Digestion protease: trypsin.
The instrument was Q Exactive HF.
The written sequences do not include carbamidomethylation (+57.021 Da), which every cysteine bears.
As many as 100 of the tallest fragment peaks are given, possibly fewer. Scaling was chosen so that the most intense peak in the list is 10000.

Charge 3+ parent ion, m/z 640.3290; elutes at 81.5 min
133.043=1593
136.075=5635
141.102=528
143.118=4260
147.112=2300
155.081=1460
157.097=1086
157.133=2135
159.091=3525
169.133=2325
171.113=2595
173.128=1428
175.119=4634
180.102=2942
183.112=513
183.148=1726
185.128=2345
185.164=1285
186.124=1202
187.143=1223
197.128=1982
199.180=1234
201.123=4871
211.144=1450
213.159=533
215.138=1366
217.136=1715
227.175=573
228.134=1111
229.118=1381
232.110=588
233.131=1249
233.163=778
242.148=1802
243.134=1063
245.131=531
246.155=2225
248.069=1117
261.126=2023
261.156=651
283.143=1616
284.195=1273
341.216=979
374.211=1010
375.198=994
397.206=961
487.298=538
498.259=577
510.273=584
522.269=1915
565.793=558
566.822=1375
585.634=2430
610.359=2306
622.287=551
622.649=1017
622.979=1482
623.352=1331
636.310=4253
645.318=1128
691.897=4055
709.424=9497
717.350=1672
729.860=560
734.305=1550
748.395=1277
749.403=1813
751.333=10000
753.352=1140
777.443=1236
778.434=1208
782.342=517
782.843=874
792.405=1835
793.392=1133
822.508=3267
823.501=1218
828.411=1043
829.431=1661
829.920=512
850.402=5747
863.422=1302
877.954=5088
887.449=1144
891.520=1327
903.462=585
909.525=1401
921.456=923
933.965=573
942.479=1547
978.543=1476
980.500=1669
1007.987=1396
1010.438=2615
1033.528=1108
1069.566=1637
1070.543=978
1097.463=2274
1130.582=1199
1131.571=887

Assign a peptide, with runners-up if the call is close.
KGPVDLVLSCVDNFEAR
ID confidence: 99%
Not ruled out: n/a

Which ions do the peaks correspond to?
133.043 immonium C(cam), 175.119 y1, 183.112 b4-NH3^2, 186.124 b2, 246.155 y2, 375.198 y3, 522.269 y4, 610.359 b6, 636.310 y5, 709.424 b7, 734.305 y6-NH3, 751.333 y6, 822.508 b8, 828.411 b15-H2O^2, 850.402 y7, 891.520 b9-H2O, 909.525 b9, 1010.438 y8, 1069.566 b10, 1097.463 y9

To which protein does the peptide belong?
Ubiquitin-like modifier-activating enzyme 5 (100116228, A0A7M7IU94), residues 162 to 178.

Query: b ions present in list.
b2, b6, b7, b8, b9 and b10.

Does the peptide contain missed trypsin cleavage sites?
1, namely after K1.